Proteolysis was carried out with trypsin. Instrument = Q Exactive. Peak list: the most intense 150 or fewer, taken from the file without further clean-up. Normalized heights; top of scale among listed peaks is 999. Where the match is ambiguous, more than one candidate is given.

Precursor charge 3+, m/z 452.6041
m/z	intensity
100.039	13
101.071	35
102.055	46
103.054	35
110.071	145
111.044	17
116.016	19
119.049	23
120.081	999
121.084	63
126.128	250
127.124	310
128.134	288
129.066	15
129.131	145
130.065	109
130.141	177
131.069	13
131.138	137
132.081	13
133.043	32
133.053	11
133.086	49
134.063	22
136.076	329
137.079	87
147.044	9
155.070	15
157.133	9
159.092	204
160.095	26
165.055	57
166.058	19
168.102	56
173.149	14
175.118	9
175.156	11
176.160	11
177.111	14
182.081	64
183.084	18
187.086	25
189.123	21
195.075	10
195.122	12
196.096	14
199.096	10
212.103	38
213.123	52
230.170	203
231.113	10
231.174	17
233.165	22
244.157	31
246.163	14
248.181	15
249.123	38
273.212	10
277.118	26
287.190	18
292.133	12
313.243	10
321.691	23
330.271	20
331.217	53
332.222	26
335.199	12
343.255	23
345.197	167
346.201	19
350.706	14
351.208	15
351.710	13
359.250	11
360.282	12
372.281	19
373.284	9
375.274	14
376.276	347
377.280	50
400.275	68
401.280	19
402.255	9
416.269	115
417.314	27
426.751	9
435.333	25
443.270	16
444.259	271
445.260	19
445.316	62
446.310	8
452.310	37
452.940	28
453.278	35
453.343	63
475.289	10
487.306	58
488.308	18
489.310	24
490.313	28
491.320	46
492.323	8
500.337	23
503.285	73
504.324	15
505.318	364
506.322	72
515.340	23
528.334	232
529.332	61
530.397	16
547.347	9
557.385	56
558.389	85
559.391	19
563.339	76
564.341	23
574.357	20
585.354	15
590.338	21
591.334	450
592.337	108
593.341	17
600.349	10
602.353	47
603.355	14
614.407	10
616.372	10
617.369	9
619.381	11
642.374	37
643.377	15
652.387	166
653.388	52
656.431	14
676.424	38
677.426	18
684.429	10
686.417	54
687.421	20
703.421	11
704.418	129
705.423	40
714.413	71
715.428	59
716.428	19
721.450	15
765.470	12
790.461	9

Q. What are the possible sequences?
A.
* (tmt)-DVFLFEK(tmt)	0.99

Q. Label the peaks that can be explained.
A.
102.055,E immonium
120.081,F immonium
121.084,F immonium isotope
126.128,tag reporter
127.124,tag reporter
128.134,tag reporter
129.131,tag reporter
130.141,tag reporter
131.138,tag reporter
230.170,whole tag
231.174,whole tag isotope
244.157,y2-18(2+)
249.123,internal FE-28
277.118,internal FE
345.197,b1
346.201,b1 isotope
359.250,y1-17
376.276,y1
377.280,y1 isotope
416.269,a2
487.306,y2-18
488.308,y2-18 isotope
505.318,y2
506.322,y2 isotope
563.339,a3
564.341,a3 isotope
591.334,b3
592.337,b3 isotope
593.341,b3 2nd isotope
652.387,y3
653.388,y3 isotope
676.424,a4
677.426,a4 isotope
704.418,b4
705.423,b4 isotope
765.470,y4